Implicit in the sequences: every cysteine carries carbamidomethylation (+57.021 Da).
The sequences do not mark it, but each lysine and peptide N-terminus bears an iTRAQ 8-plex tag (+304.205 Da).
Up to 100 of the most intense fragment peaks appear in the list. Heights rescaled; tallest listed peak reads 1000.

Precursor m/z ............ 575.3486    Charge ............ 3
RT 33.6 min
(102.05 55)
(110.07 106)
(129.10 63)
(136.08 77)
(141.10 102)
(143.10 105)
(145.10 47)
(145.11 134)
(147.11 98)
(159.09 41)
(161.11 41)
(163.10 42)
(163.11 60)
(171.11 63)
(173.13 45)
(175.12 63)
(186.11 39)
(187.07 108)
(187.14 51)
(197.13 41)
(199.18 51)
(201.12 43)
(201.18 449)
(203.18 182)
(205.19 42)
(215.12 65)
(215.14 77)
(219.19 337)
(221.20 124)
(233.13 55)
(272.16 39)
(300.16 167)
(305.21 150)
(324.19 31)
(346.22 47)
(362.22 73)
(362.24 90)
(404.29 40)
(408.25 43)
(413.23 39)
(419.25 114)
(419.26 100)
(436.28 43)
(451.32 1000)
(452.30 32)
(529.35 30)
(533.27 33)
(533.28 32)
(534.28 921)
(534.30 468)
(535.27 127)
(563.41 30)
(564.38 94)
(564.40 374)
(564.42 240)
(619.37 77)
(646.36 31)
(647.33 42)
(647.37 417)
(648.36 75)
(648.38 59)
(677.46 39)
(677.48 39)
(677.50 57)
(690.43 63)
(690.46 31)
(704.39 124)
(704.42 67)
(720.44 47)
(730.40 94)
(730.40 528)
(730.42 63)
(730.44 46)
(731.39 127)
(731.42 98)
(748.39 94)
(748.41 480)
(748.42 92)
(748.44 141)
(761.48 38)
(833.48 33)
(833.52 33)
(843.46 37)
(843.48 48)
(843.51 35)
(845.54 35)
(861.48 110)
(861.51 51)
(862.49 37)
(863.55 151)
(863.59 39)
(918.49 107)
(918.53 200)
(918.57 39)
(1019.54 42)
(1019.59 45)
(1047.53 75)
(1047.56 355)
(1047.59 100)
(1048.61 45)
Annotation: 102.05: Imm-E, 272.16: internal TIG, 305.21: cleaved tag, 419.26: b2, 451.32: y1, 534.28: b3, 564.40: y2, 619.37: a4, 647.37: b4, 677.48: y3, 730.40: b5-H2O, 748.42: b5, 843.48: b6-H2O, 845.54: y5-H2O, 861.51: b6, 863.55: y5, 918.53: b7, 1047.56: b8
Top hit: GGDLTIGELLK (prob. 85%); GGDLTLGELLK (prob. 15%)
PTMs: only the fixed ones
Elemental formula: C63[13C]14H134N18[15N]2O23
Precursor mass error: -5.9 ppm
Precursor neutral mass: 1723.024 Da
Stretches of unproven order: G1-G2

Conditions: Origin (species): Arachis hypogaea. Experimental condition: run type: fraction series; material: shell; extract: high-pH reversed-phase peptide fraction; itraq channels: mixed treatment conditions. The sample was digested using trypsin. Measurements were performed with TripleTOF 5600 as the instrument.